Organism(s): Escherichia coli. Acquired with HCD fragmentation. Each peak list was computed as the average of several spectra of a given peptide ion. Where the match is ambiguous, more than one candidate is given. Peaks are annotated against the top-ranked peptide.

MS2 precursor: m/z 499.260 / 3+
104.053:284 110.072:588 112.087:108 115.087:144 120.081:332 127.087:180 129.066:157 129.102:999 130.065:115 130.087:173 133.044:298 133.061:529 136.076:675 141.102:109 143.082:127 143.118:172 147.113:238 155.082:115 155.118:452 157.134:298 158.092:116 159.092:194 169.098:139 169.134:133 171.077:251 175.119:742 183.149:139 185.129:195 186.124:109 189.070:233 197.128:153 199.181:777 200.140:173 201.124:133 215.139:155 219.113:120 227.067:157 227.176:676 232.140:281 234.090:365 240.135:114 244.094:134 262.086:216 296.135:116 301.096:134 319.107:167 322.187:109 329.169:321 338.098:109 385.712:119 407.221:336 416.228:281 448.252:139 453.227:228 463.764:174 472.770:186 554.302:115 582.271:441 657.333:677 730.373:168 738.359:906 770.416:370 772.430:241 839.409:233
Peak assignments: {"133.061": "y1 +N", "296.135": "b3 +TGH", "416.228": "b8(2+)", "472.770": "b9(2+) +L", "554.302": "b10(2+) +Y", "244.094": "y2-NH3", "407.221": "b8-H2O(2+)", "463.764": "b9-H2O(2+)", "110.072": "immonium H", "136.076": "immonium Y"}
Likeliest peptide: TGHALLHTLYQQN, confident
Mods: none | Bonds covered: 5 of 12 | Protein: Succinate dehydrogenase flavoprotein subunit (sdhA, P0AC41) | Position in protein: 141-153 | Residues whose order the peaks leave open: T1-H3, A4-T8